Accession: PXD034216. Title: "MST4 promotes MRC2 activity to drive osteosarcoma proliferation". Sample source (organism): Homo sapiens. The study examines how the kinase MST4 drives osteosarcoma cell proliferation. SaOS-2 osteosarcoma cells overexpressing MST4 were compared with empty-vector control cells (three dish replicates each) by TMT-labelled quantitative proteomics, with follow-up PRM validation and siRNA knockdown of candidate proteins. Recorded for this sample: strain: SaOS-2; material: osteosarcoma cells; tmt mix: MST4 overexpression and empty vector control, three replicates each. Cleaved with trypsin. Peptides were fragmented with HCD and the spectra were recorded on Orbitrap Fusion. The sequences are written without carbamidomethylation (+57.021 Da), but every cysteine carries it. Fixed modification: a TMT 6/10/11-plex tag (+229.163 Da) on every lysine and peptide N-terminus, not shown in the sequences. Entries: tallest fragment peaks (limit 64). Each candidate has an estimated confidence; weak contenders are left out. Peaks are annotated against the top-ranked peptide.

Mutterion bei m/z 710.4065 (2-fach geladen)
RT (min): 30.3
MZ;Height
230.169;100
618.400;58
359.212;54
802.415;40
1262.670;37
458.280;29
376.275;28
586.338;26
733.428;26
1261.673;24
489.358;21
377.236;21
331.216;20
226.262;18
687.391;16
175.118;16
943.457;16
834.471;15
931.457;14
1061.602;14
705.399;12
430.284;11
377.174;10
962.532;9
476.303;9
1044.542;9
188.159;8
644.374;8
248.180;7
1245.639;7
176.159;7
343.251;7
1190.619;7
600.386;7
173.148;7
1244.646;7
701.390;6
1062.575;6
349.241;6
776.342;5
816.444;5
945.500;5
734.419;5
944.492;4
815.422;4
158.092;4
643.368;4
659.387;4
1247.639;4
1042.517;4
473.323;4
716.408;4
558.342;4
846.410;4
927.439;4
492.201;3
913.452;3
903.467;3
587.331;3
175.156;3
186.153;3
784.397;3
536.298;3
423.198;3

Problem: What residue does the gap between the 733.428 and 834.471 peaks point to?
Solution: The separation is 101.043, consistent with threonine (T) at residue mass 101.048.

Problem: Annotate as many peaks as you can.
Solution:
376.275 → y1
489.358 → y2
618.400 → y3
733.428 → y4
834.471 → y5
962.532 → y6
1061.602 → y7
359.212 → b1
458.280 → b2
586.338 → b3
687.391 → b4
802.415 → b5
931.457 → b6
1044.542 → b7
600.386 → y3-H2O
716.408 → y4-NH3
945.500 → y6-NH3
784.397 → b5-H2O
913.452 → b6-H2O
331.216 → a1
430.284 → a2
558.342 → a3
659.387 → a4
230.169 → whole tag

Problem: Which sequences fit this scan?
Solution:
#1 EVQTN[Deamidated]ELK	very high, 99%

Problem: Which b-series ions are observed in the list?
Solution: b1, b2, b3, b4, b5, b6 and b7.

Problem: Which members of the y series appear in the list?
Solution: y1, y2, y3, y4, y5, y6 and y7.